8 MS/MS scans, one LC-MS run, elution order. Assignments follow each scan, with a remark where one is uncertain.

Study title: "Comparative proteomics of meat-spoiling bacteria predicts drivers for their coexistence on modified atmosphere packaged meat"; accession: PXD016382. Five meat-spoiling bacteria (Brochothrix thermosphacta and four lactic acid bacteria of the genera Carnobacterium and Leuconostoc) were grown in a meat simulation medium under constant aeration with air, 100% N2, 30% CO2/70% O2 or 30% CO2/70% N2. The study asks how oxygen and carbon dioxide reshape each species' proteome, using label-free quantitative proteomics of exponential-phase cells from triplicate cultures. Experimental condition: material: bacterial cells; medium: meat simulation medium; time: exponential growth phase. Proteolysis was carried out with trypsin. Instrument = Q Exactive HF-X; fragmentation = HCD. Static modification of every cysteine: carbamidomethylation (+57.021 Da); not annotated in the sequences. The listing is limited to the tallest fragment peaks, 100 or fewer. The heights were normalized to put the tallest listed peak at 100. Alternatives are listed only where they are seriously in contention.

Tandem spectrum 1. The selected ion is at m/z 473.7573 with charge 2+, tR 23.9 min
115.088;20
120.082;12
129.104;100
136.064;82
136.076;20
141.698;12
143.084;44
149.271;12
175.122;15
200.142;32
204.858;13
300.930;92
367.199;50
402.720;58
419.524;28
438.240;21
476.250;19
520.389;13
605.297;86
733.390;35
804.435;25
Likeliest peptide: AAAKEEATR [confident, 99%]
Annotated peaks:
  115.09 a2
  143.08 b2
  175.12 y1
  200.14 internal AK
  367.20 y6 2+
  402.72 y7 2+
  438.24 y8 2+
  476.25 y4
  605.30 y5
  733.39 y6
  804.44 y7

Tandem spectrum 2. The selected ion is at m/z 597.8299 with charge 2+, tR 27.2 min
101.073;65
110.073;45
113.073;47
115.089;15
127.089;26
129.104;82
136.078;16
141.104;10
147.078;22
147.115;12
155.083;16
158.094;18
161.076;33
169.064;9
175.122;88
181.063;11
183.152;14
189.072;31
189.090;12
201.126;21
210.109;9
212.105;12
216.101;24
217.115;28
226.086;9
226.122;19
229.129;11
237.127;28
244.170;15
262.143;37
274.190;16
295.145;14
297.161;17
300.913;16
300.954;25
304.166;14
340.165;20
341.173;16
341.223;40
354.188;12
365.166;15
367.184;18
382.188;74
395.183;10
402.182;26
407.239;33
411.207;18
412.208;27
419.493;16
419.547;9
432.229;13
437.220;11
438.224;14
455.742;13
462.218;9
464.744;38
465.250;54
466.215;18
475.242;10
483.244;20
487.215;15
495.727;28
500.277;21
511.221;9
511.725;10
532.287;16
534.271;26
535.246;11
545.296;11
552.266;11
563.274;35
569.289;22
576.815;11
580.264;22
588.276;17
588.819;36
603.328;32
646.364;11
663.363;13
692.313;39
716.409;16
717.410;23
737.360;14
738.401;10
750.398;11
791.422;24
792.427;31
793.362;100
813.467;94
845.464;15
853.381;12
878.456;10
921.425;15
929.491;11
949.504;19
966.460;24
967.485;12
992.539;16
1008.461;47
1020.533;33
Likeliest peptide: AN(-nh3)GRPLASQAAR [leaning, 70%]
Annotated peaks:
  101.07 immonium Q
  158.09 y1-NH3
  169.06 b2
  175.12 y1
  226.09 b3
  229.13 y2-NH3
  365.17 b4-NH3
  367.18 b8-NH3 2+
  382.19 b4
  407.24 y8 2+
  462.22 b5-NH3
  475.24 b10 2+
  532.29 y5
  588.82 precursor-H2O 2+
  603.33 y6
  663.36 b7
  716.41 y7
  750.40 b8
  813.47 y8
  878.46 b9
  949.50 b10
  992.54 a11
  1020.53 b11

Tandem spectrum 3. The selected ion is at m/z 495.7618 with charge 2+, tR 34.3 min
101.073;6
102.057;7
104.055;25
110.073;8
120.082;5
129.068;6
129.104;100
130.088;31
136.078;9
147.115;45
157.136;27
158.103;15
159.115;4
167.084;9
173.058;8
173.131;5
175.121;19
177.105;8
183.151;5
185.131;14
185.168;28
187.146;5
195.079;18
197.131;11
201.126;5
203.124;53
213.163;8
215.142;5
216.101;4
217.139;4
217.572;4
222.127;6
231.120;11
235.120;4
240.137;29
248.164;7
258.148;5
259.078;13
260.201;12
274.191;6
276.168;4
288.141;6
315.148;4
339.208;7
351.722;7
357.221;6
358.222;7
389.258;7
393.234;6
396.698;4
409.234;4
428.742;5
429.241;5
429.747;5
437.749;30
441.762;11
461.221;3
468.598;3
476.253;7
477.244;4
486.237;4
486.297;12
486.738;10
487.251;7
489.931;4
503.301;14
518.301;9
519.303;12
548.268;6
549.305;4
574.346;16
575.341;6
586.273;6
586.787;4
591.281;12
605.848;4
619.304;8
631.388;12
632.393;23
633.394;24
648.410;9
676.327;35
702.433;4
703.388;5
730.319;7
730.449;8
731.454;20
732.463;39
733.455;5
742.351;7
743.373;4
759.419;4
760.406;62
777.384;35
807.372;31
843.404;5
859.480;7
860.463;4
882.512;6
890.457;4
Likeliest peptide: DGDKWQLK selected as M+1 [leaning, 80%]
Annotated peaks:
  101.07 immonium Q
  129.10 y1-H2O
  130.09 y1-NH3
  147.12 y1
  173.06 b2
  260.20 y2
  351.72 y5 2+
  409.23 y6 2+
  428.74 y7-H2O 2+
  429.24 y7-NH3 2+
  429.75 y7-NH3 2+ 13C
  437.75 y7 2+
  486.74 precursor-NH3 2+
  574.35 y4
  702.43 y5
  730.32 b6
  843.40 b7

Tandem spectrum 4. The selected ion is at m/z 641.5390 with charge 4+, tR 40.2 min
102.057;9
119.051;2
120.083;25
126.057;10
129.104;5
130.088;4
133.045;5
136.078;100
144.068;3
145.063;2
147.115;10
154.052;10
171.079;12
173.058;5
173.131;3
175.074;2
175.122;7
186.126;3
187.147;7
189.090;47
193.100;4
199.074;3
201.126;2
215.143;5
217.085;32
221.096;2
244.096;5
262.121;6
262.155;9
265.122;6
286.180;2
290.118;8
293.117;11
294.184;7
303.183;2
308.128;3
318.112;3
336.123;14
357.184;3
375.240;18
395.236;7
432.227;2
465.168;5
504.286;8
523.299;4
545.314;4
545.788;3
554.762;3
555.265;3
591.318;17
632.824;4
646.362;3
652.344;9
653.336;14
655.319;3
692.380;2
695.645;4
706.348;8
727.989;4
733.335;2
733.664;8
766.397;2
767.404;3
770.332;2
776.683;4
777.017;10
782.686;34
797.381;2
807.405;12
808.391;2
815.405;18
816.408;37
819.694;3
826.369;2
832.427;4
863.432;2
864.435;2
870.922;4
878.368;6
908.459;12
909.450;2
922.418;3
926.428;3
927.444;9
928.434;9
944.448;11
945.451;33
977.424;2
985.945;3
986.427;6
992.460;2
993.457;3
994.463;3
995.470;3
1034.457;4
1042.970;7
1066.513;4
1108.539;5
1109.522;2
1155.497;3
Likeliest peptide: SEFNNDDFKREEEDTDSEISR selected as M+1 [confident, 99%]
Annotated peaks:
  102.06 immonium E
  120.08 immonium F
  175.12 y1
  189.09 a2
  199.07 b2-H2O
  217.09 b2
  262.16 y2
  375.24 y3
  504.29 y4
  591.32 y5
  695.65 y17 3+
  706.35 y6
  733.34 y12 2+
  733.66 y18 3+
  782.69 y19 3+
  797.38 y13 2+
  807.41 y7
  870.92 y14 2+
  878.37 b14 2+
  922.42 y8
  928.43 y15 2+
  977.42 y16-NH3 2+
  985.95 y16 2+
  1034.46 y17-NH3 2+
  1042.97 y17 2+

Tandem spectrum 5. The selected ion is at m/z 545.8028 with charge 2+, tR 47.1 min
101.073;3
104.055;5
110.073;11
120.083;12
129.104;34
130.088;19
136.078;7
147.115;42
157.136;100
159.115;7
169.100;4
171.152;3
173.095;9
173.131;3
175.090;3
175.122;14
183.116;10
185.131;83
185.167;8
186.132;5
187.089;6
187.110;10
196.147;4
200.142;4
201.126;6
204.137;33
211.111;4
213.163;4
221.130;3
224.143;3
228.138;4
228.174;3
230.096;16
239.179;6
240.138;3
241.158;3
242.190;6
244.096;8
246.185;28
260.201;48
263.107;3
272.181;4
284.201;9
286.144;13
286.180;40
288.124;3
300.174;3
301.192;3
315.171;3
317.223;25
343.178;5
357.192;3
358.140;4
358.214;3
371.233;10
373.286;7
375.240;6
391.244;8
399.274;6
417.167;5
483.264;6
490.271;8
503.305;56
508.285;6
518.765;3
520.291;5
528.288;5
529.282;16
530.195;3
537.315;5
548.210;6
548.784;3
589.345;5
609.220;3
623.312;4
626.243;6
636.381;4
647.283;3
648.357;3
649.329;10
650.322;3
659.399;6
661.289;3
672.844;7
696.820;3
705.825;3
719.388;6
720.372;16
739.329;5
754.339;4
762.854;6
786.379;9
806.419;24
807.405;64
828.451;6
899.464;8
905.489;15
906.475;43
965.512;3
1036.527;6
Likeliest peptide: ALVSAEQ(deam)MLK [confident, 99%]
Annotated peaks:
  104.06 immonium M
  129.10 y1-H2O
  130.09 y1-NH3
  147.12 y1
  157.14 a2
  185.13 b2
  242.19 y2-H2O
  260.20 y2
  284.20 b3
  288.12 internal SAE
  371.23 b4
  391.24 y3
  417.17 internal SAEQ(deam)
  520.29 y4
  649.33 y5
  720.37 y6
  807.41 y7
  906.48 y8

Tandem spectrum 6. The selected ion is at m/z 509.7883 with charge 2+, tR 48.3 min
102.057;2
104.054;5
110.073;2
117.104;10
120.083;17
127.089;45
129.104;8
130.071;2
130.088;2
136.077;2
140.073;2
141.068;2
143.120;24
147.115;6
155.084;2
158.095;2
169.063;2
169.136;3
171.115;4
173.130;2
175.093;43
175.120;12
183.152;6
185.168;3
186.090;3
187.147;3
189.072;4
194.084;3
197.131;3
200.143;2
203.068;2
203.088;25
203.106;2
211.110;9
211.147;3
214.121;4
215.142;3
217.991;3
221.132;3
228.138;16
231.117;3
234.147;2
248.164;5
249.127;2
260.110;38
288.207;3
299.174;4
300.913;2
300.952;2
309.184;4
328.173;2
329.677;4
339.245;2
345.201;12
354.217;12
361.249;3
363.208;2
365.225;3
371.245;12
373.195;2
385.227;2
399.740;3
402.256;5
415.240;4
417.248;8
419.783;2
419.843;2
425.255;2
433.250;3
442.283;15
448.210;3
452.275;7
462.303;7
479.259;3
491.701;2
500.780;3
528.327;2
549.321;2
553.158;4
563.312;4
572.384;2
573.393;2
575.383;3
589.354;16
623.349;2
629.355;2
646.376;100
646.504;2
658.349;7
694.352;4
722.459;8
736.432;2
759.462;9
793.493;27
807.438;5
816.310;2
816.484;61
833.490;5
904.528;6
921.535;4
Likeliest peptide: AMGIGFAPVR [confident, 99%]
Annotated peaks:
  104.05 immonium M
  120.08 immonium F
  143.12 internal GI-CO
  158.10 y1-NH3
  169.14 internal PV-CO
  171.12 internal GI
  175.09 a2
  175.12 y1
  189.07 internal MG
  197.13 internal PV
  203.09 b2
  228.14 internal GIG
  260.11 b3
  345.20 a4
  354.22 y3-NH3
  371.25 y3
  373.20 b4
  415.24 internal FAPV
  425.26 y4-NH3
  442.28 y4
  500.78 precursor-H2O 2+
  589.35 y5
  629.36 y6-NH3
  646.38 y6
  759.46 y7
  816.48 y8

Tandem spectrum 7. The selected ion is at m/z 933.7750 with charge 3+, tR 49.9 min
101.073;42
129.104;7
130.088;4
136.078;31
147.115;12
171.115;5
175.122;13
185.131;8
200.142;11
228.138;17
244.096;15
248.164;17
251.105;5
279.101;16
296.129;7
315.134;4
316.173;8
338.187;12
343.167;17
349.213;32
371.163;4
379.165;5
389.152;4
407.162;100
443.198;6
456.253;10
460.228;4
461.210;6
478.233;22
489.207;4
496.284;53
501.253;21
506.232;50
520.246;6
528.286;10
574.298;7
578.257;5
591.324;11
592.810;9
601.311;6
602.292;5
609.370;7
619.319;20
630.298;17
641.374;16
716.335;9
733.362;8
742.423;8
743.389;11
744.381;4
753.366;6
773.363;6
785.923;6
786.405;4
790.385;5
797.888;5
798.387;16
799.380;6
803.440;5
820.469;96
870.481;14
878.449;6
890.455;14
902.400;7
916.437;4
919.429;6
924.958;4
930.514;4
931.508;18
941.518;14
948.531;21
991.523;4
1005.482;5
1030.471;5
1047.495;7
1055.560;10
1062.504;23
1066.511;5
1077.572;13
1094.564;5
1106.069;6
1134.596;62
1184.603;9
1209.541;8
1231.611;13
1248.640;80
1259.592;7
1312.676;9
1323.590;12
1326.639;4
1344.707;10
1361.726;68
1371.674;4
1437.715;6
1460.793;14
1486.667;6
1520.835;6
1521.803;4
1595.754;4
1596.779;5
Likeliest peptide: LREEITQANEQYNM(ox)GDFLEYYR selected as M+1 [confident, 98%]
Annotated peaks:
  101.07 immonium Q
  136.08 immonium Y
  175.12 y1
  338.19 y2
  501.25 y3
  528.29 b4
  592.81 b10 2+
  630.30 y4
  641.37 b5
  742.42 b6
  743.39 y5
  870.48 b7
  890.46 y6
  941.52 b8
  1005.48 y7
  1055.56 b9
  1062.50 y8
  1184.60 b10
  1209.54 y9
  1259.59 y10-CH4SO
  1312.68 b11
  1323.59 y10

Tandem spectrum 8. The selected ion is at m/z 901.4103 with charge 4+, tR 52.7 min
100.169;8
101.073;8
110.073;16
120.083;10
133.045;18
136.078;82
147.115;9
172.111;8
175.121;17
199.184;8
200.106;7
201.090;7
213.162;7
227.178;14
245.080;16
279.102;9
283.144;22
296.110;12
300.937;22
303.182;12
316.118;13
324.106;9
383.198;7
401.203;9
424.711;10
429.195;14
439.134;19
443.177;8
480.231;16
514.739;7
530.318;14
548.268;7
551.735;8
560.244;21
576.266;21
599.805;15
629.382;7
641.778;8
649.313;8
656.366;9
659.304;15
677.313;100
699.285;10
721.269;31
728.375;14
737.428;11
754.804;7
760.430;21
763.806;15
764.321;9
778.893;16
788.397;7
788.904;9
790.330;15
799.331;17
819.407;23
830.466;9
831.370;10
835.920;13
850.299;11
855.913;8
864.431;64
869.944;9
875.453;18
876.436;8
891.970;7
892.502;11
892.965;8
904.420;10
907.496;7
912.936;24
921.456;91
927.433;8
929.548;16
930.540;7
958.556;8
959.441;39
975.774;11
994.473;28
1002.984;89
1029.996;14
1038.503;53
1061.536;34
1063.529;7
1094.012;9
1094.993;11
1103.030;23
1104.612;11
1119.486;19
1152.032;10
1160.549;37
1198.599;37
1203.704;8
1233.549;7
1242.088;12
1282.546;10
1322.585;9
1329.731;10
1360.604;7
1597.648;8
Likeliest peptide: GSFHFTPGQCYDEAYNGNTSGIHWDMVNIQR selected as M+1 [confident, 99%]
Annotated peaks:
  101.07 immonium Q
  110.07 immonium H
  120.08 immonium F
  133.05 immonium C(cam)
  136.08 immonium Y
  175.12 y1
  201.09 internal EA
  245.08 internal DE
  279.10 internal YD
  283.14 internal PGQ
  296.11 internal CY-CO
  303.18 y2
  316.12 internal DEA
  324.11 internal CY
  429.20 b4
  439.13 internal CYD
  443.18 internal PGQC
  480.23 b9 2+
  530.32 y4
  548.27 a5
  551.74 b10-NH3 2+
  560.24 b10 2+
  576.27 b5
  599.81 y9 2+
  629.38 y5
  641.78 b11 2+
  659.30 b6-H2O
  677.31 b6
  699.29 b12 2+
  721.27 internal PGQCYD
  728.38 y12 2+
  754.80 b13-H2O 2+
  760.43 y6
  763.81 b13 2+
  778.89 y13 2+
  790.33 b14-H2O 2+
  799.33 b14 2+
  835.92 y14 2+
  855.91 y15-NH3 2+
  864.43 y15 2+
  875.45 y7
  912.94 y16-NH3 2+
  921.46 y16 2+
  959.44 b9
  975.77 y25 3+
  994.47 y17-NH3 2+
  1002.98 y17 2+
  1030.00 y18-NH3 2+
  1038.50 y18 2+
  1061.54 y8
  1094.01 y19-H2O 2+
  1103.03 y19 2+
  1119.49 b10
  1152.03 y20-NH3 2+
  1160.55 y20 2+
  1198.60 y9
  1233.55 y21-NH3 2+
  1242.09 y21 2+
  1282.55 b11
  1597.65 b14